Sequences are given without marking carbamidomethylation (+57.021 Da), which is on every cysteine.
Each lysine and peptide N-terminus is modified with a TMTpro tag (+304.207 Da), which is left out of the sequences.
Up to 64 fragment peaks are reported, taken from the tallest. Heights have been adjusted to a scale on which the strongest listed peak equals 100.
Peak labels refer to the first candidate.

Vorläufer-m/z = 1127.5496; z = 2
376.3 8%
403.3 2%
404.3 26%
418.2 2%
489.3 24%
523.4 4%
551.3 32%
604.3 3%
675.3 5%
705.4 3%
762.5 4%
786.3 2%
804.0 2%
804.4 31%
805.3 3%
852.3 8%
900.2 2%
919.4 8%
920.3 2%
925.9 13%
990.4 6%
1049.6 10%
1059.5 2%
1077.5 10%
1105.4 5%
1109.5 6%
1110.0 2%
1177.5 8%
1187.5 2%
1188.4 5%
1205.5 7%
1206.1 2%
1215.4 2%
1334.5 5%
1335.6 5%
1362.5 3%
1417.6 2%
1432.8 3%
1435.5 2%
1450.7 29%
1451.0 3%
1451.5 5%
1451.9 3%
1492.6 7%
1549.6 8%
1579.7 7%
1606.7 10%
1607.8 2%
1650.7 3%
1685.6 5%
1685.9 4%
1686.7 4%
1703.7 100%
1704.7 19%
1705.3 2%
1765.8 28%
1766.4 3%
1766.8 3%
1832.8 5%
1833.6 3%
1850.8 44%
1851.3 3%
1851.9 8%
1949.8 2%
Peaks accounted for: y4 = 418.2 | y5 = 489.3 | y6 = 604.3 | y7 = 675.3 | y8 = 804.4 | y9 = 919.4 | y10 = 990.4 | y11 = 1077.5 | y12 = 1205.5 | y13 = 1334.5 | y14 = 1435.5 | y15 = 1492.6 | y16 = 1549.6 | y17 = 1606.7 | y18 = 1703.7 | y18^2 = 852.3 | y19 = 1850.8 | y19^2 = 925.9 | b1 = 404.3 | b2 = 551.3 | b4 = 705.4 | b5 = 762.5 | b8 = 1049.6 | b9 = 1177.5 | b11 = 1335.6 | b12 = 1450.7 | b13 = 1579.7 | b14 = 1650.7 | b15 = 1765.8 | y8-H2O = 786.3 | y11-H2O = 1059.5 | y12-H2O = 1187.5 | y12-NH3 = 1188.4 | y14-H2O = 1417.6 | y19-H2O = 1832.8 | b12-H2O = 1432.8 | a1 = 376.3 | a2 = 523.4 | y8 isotope = 805.3 | y9 isotope = 920.3 | y17 isotope = 1607.8 | y18 isotope = 1704.7 | y19-H2O isotope = 1833.6
Best candidate: VFPGGGTEQSADEADATAAR
Probability correct: 99%
Modifications: only the fixed ones; Molecular formula: C88[13C]7H149N25[15N]2O36; Theoretical neutral mass: 2253.0834 Da; Mass error: +0.5 ppm; Share of listed intensity explained: 88%; Backbone bonds with an ion: 16 of 19; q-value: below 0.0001; Protein: Xylose isomerase-like TIM barrel domain-containing protein (KY5_2900, A0A291Q8N4); Position in protein: 102-121; Measured neutral mass: 2253.085 Da; Residues whose order the peaks leave open: T17-R20

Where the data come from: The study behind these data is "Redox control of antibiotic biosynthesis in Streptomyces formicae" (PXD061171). Source organism: Streptomyces formicae. The sample: material: whole-cell biomass; medium: SFM agar; time: 5 days growth. Proteins were proteolysed with trypsin. Fragmentation: CID; instrument: Orbitrap Eclipse. Fragment tolerance: 0.5 m/z.